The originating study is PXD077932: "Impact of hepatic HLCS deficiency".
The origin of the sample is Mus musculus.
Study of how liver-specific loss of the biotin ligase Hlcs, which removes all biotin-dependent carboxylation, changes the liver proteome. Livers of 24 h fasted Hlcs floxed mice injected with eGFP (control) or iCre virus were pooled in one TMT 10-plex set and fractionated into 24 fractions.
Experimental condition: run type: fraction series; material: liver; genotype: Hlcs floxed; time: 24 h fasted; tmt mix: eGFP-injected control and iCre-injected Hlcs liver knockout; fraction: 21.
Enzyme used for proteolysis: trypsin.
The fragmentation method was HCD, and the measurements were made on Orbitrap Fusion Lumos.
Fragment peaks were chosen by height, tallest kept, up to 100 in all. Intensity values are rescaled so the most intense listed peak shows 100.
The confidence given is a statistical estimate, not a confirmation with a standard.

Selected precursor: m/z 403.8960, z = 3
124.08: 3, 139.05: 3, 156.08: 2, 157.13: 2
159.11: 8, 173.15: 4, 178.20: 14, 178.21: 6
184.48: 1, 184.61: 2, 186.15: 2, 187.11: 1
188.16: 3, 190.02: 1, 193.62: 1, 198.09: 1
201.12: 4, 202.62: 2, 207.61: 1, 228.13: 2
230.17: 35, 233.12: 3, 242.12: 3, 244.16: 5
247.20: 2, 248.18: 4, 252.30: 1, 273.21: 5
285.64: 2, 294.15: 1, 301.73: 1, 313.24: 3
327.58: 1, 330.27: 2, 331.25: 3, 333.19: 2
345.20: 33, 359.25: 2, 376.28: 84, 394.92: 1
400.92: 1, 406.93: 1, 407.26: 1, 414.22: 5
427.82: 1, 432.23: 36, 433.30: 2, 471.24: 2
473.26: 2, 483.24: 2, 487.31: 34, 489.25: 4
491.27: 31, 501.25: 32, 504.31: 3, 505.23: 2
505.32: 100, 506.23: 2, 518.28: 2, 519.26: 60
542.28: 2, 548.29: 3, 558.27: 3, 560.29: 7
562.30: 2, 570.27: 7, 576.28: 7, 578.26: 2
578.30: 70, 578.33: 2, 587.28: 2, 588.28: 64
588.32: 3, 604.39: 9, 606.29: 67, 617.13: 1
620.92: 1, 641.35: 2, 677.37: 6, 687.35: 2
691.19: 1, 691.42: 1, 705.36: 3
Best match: [+229.1629]-DSSSVEK[+229.1629] (prob. 99%)
Chemical formula: C45[13C]8H90N10[15N]2O19; Precursor mass error: +0.6 ppm; Explained intensity: 81%; Protein: Heterogeneous nuclear ribonucleoprotein A/B (Hnrnpab, Q99020); Position in protein: 125-131; Species: Mus musculus; Order taken from the database: none
Labelled peaks: y(2) = 505.32 | y(1) = 376.28 | a(4) = 578.30 | b(4) = 606.29 | b(4)-18 = 588.28 | b(3) = 519.26 | b(2) = 432.23 | tag ion = 230.17 | y(2)-18 = 487.31 | b(1) = 345.20 | b(3)-18 = 501.25 | a(3) = 491.27 | y(3) = 604.39 | int SV-28 = 159.11 | a(5) = 677.37 | y(2)-18(2+) = 244.16 | b(2)-18 = 414.22 | b(5) = 705.36 | y(1)-17 = 359.25 | b(5)-18 = 687.35 | y(4) = 691.42 | int SV = 187.11